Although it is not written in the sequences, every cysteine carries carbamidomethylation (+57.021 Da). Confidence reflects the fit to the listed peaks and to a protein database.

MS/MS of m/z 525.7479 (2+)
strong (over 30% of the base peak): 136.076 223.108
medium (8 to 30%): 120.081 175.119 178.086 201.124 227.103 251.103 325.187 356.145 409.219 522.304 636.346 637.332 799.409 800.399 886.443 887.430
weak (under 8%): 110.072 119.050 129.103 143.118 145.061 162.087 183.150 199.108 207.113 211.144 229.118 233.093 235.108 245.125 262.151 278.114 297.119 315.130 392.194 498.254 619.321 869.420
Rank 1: YSYN(+0.98)LFSR (prob. 0.95)
Modifications: deamidation on N4; Calculated mass: 1049.4818 Da; Error: -0.5 ppm; Intensity explained: 67%; Cleavages seen: 7 of 7; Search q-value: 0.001; Measured neutral mass: 1049.481 Da; Order not fixed by the main ion series: none
Marked peaks: 136.076: imm. Y, 223.108: a2, 887.430: y7, 522.304: y4, 800.399: y6, 409.219: y3, 637.332: y5, 201.124: int N(+0.98)L-CO, 251.103: b2, 120.081: imm. F, 175.119: y1, 262.151: y2, 233.093: b2-H2O, 392.194: y3-NH3, 869.420: y7-H2O, 245.125: y2-NH3, 619.321: y5-H2O, 207.113: int FS-CO, 229.118: int N(+0.98)L, 235.108: int FS

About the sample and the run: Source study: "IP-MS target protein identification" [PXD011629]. Sample conditions: material: SDS-PAGE gel band of immunoprecipitate; treatment: immunoprecipitation with monoclonal antibody; extract: antibody pull-down, in-gel digest. Protease for the digest: trypsin. Fragmentation was done with HCD.